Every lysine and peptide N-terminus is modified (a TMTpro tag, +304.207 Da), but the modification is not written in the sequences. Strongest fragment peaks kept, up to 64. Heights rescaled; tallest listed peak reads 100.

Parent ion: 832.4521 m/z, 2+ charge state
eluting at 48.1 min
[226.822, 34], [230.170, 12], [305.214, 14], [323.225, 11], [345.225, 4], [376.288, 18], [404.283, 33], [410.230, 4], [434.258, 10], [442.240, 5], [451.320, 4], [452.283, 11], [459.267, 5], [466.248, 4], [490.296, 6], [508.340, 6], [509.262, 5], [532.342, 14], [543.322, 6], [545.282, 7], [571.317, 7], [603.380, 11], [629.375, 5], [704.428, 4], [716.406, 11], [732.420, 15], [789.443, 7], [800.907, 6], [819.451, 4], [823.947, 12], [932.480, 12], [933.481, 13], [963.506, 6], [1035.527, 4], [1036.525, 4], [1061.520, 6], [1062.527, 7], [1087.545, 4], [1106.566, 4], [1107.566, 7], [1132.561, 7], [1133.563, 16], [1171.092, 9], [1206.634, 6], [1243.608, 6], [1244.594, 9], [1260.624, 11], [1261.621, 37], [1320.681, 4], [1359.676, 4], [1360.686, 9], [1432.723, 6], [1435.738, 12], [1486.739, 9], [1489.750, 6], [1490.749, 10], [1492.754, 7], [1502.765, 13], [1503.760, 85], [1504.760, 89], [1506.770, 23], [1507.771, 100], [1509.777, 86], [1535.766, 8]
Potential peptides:
* VQAESESAVNIGR	99%
Molecular formula: C63[13C]7H119N19[15N]2O25
Theoretical neutral mass: 1662.8862 Da
Precursor error: +2.1 ppm
Share of listed intensity explained: 23%
Bond coverage: 10 of 12
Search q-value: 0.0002
From protein: Transport protein involved in the [Fe-S] cluster assembly (sufD, Q6MRA4)
Organism: Bdellovibrio bacteriovorus
Order taken from the database: I11-R13
Labelled peaks: 305.214 (cleaved tag); 345.225 (y3); 376.288 (a1); 404.283 (b1); 442.240 (y4-NH3); 459.267 (y4); 532.342 (b2); 603.380 (b3); 629.375 (y6); 704.428 (a4); 716.406 (y7); 732.420 (b4); 819.451 (b5); 932.480 (y9); 933.481 (y9 isotope); 1035.527 (b7); 1036.525 (b7 isotope); 1061.520 (y10); 1062.527 (y10 isotope); 1106.566 (b8); 1132.561 (y11); 1260.624 (y12)

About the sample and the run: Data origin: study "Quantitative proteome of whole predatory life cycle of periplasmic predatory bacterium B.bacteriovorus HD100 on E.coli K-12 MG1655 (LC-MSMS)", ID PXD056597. In terms of species, the sample is from Bdellovibrio bacteriovorus HD100. Recorded for this sample: strain: HD100 and K-12 MG1655; material: cell pellet; genotype: wild type; medium: Ca/HEPES buffer. Protein digestion was performed with trypsin. The data come from Orbitrap Fusion Lumos.